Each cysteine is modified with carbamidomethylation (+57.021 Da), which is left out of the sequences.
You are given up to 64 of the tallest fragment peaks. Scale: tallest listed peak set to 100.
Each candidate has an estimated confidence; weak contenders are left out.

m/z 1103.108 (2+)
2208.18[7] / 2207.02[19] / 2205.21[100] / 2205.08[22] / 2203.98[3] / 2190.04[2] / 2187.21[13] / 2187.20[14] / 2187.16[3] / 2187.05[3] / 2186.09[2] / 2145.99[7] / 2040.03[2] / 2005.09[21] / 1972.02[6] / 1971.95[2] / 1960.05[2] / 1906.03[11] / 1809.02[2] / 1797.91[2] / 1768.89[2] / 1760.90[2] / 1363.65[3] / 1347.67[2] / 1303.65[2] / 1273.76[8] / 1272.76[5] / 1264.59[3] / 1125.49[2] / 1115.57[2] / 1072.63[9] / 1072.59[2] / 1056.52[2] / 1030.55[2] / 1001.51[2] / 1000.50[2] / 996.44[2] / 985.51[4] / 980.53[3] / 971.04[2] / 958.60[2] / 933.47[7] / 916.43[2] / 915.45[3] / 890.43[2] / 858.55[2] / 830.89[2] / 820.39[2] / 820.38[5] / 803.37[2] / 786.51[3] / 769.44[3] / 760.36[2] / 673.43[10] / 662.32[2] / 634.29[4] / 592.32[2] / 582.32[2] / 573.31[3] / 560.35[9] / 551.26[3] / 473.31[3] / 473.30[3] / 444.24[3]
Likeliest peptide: TVVGSFNDITVNTAIISNIVK
Estimated confidence: 0.99
Close rivals: -
Molecular formula: C98H165N25O32
Share of listed intensity explained: 51%
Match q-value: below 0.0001
Observed mass: 2204.201 Da
Order taken from the database: T1-V2, G4-S5, F6-D8, T10-V11, T13-A14, N18-I19, V20-K21
Fragment annotation:
| m/z | ion |
|---|---|
| 473.31 | y4 |
| 560.35 | y5 |
| 673.43 | y6 |
| 786.51 | y7 |
| 958.60 | y9 |
| 1072.63 | y10 |
| 1272.76 | y12 |
| 1906.03 | y18 |
| 2005.09 | y19 |
| 444.24 | b5 |
| 820.39 | b8 |
| 933.47 | b9 |
| 1960.05 | b19 |
| 573.31 | b6-H2O |
| 915.45 | b9-H2O |
| 916.43 | b9-NH3 |
| 1115.57 | b11-H2O |
| 2205.21 | p |

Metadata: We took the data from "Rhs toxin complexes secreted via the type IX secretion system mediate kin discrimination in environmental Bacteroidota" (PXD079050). The sample is from Chryseobacterium nematophagum. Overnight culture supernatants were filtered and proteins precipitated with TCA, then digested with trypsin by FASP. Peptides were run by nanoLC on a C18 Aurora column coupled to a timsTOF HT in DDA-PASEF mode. Experimental condition: material: culture supernatant (secreted proteins); genotype: wild type; time: overnight culture; extract: TCA precipitation. The sample was digested using trypsin. Which instrument? timsTOF HT.